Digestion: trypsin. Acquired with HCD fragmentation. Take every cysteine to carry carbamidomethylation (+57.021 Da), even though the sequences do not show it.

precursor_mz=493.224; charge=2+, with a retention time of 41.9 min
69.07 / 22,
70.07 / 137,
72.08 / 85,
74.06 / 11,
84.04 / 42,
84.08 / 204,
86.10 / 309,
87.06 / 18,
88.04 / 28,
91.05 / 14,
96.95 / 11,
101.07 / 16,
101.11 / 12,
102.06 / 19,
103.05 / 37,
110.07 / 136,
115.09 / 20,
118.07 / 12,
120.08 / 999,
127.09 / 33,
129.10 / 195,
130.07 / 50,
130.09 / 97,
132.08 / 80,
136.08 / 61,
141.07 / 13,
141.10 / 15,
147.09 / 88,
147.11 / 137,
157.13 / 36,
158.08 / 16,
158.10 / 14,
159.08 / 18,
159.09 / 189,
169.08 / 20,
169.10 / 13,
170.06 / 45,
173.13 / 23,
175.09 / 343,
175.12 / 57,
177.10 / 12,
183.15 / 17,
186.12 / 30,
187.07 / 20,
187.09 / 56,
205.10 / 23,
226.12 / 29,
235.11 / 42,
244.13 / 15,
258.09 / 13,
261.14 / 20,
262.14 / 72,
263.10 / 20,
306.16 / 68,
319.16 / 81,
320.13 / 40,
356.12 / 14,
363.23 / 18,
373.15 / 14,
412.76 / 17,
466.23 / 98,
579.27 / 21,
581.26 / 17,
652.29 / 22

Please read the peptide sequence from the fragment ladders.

With m/z 493.224 and charge 2+, the precursor has a neutral mass of 984.433 Da.

The y-ion series, read from the C-terminus, with a start of 19.018 (water plus a proton):
y1 147.11: +128.09 = K
y2 262.14: +115.03 = D
y3 319.16: +57.02 = G
y4 466.23: +147.07 = F
y5 581.26: +115.03 = D
y6 652.29: +71.03 = A
Whole peptide (MH+) minus the last y ion: 333.15 = a gap that may be F + W (this step gives no order)

These singly charged ions give only part of the sequence: <gap 333.15>ADFGDK.

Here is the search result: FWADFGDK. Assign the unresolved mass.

The gap of 333.15 is FW, calculated 333.148.
Whole peptide: calculated 984.434 Da, measured 984.433.

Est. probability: 0.98
Assigned peaks: 147.11 (y(1)) | 262.14 (y(2)) | 319.16 (y(3)) | 466.23 (y(4)) | 581.26 (y(5)) | 652.29 (y(6)) | 129.10 (y(1)-H2O) | 130.09 (y(1)-NH3) | 244.13 (y(2)-H2O) | 306.16 (a(2)) | 159.08 (int AD-CO) | 177.10 (int FG-CO) | 187.07 (int AD) | 205.10 (int FG) | 235.11 (int DF-CO) | 263.10 (int DF) | 320.13 (int DFG) | 373.15 (int WAD) | 84.08 (immonium K-NH3) | 88.04 (immonium D) | 101.11 (immonium K) | 120.08 (immonium F) | 159.09 (immonium W)